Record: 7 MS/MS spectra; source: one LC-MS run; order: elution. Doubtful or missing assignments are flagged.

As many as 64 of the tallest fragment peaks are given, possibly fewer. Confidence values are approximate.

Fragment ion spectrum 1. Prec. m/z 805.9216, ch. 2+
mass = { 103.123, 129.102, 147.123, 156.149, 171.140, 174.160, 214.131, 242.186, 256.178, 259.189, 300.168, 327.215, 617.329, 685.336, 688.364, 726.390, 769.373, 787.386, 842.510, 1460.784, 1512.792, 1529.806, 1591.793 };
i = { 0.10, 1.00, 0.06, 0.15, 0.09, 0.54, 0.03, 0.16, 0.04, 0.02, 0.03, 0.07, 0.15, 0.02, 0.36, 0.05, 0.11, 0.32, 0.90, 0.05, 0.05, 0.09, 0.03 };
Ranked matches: no peptide assigned

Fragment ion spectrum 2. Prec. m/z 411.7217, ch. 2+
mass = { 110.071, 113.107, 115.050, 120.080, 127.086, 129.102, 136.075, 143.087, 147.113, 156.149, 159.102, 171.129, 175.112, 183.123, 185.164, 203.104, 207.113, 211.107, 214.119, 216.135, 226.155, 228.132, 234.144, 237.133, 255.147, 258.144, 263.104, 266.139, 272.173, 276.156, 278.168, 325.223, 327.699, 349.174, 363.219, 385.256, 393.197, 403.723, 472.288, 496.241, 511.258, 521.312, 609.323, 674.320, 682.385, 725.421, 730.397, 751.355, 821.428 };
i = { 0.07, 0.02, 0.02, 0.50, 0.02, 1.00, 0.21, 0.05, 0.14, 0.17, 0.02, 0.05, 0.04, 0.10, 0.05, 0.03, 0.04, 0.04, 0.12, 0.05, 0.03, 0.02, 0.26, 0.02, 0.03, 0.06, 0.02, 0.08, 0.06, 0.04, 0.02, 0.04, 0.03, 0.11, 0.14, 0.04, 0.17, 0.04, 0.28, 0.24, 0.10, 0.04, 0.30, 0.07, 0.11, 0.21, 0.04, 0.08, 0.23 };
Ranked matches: {"GGVLFDSK": "very likely"}
Chemical formula: C37H59N9O12; Residues the ladder does not order: none
Identified fragments:
m/z 115.05: b2
m/z 120.08: immonium F
m/z 129.10: y1-H2O
m/z 147.11: y1
m/z 214.12: b3
m/z 216.14: y2-H2O
m/z 234.14: y2
m/z 349.17: y3
m/z 496.24: y4
m/z 609.32: y5

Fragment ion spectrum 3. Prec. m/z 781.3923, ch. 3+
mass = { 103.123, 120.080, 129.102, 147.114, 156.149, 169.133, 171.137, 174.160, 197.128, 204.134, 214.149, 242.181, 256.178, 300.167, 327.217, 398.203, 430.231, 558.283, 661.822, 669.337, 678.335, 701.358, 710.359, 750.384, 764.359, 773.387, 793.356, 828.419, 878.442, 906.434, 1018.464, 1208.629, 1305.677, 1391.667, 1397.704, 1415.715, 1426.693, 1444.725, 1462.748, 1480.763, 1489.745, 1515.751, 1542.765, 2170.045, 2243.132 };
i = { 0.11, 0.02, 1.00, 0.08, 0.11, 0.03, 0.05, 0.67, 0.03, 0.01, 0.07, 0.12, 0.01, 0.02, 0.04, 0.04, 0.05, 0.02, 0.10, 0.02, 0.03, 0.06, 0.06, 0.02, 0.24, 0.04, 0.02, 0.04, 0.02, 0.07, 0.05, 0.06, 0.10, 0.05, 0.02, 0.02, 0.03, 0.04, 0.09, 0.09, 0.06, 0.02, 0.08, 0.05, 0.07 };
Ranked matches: unassigned

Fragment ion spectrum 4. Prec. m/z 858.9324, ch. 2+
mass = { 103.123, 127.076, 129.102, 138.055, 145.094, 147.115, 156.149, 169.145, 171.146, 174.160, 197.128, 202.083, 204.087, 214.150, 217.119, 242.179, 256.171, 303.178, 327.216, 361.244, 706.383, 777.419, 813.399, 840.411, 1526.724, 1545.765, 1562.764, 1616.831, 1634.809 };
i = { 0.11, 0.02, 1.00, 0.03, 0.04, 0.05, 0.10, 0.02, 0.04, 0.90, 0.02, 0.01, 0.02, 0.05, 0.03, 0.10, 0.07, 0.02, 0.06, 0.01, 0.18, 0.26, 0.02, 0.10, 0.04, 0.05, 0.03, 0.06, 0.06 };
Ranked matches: no reliable match

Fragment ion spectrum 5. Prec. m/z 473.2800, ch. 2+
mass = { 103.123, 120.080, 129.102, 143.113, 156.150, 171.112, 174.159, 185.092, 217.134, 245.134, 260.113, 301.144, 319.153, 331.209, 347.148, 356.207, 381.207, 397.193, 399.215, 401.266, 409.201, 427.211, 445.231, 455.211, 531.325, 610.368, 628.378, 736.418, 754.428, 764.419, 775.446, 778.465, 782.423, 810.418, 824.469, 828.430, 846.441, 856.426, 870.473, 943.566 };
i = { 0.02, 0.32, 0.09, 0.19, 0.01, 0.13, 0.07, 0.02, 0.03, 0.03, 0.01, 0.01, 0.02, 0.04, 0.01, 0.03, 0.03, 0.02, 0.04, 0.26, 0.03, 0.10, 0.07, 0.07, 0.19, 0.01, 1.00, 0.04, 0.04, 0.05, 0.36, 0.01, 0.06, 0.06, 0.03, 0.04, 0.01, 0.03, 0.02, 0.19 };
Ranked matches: unassigned

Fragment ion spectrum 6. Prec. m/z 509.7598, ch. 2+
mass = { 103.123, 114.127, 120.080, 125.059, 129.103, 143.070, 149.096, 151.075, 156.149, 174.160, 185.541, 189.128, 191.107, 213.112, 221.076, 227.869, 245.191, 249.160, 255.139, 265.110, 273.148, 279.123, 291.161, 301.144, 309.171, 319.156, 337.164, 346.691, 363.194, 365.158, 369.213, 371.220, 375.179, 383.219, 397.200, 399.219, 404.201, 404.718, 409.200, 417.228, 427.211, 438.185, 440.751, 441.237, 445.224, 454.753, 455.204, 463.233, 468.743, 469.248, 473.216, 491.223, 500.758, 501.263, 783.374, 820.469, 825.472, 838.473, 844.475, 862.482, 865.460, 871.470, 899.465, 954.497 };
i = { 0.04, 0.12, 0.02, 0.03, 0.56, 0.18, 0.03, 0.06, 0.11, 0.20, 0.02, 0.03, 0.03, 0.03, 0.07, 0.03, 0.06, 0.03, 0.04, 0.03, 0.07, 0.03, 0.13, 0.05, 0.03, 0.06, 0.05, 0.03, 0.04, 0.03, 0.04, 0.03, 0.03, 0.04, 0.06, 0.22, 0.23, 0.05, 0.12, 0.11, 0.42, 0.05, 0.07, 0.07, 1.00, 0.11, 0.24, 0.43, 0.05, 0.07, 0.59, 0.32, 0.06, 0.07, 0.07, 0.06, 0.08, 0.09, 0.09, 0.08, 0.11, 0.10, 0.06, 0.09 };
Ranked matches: not identified

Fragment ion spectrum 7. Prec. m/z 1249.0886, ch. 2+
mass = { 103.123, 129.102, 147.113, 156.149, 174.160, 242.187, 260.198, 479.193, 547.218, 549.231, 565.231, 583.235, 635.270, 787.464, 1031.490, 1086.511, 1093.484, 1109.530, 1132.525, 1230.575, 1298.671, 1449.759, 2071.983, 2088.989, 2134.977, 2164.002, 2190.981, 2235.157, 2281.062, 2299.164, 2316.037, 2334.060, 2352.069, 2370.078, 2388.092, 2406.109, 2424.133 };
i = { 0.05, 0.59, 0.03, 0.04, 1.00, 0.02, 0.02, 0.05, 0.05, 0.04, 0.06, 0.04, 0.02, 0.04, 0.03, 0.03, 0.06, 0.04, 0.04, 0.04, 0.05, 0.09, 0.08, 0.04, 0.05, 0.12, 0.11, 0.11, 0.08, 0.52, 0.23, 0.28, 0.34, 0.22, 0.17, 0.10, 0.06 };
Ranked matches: unidentified

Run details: Cleaved with trypsin.